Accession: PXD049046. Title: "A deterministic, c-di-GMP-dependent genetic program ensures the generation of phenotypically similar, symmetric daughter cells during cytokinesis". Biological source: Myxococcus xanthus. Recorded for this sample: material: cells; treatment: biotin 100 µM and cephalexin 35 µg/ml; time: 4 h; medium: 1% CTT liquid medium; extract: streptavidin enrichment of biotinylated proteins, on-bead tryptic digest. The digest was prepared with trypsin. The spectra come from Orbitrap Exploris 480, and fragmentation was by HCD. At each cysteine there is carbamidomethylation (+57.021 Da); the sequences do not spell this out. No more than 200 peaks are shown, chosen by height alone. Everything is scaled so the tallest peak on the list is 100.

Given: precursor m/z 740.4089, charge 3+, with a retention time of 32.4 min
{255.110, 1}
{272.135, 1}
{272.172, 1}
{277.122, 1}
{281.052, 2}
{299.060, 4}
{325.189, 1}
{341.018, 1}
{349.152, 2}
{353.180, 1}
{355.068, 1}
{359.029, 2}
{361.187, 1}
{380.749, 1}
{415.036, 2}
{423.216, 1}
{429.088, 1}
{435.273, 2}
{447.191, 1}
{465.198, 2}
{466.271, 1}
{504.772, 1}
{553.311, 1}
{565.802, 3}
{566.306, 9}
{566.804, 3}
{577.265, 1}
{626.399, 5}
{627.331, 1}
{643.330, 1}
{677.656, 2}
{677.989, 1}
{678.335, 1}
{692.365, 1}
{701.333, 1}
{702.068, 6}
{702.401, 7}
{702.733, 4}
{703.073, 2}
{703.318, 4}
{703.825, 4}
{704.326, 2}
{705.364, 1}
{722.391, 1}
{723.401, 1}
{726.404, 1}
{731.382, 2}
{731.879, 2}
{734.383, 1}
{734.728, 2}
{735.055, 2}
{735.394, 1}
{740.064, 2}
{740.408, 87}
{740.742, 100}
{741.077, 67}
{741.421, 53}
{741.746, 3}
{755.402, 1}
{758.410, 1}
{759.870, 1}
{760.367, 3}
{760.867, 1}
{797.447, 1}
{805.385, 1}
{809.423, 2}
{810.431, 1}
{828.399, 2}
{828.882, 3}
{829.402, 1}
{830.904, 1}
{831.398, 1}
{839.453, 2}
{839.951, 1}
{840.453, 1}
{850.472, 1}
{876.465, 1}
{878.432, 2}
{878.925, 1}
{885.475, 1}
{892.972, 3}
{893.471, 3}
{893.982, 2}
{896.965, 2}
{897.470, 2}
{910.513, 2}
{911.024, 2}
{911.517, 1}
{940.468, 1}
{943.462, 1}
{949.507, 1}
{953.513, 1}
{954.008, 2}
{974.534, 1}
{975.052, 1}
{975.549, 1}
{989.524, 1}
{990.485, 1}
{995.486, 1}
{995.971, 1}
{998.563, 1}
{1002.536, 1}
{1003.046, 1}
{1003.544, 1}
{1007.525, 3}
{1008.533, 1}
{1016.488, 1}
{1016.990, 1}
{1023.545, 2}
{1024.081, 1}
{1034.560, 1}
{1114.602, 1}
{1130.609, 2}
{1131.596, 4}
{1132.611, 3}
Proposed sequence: DRQPLIPERPIK[Biotin]DIFR (40%); something unlisted (60%)
Fragment ions: b_2-NH3 = 255.110, b_2 = 272.135, y_3 = 435.273, b_9(2+) = 553.311, y_15(3+) = 702.068, y_15(3+) isotope = 702.401, y_15(3+) 2nd isotope = 702.733, y_15(3+) 3rd isotope = 703.073, b_6 = 723.401, precursor-NH3(3+) = 734.728, precursor(3+) = 740.408, precursor(3+) isotope = 740.742, precursor(3+) 2nd isotope = 741.077, b_13(2+) = 892.972, b_13(2+) isotope = 893.471, y_13(2+) = 910.513, b_8 = 949.507, y_14(2+) = 974.534, y_7 = 1114.602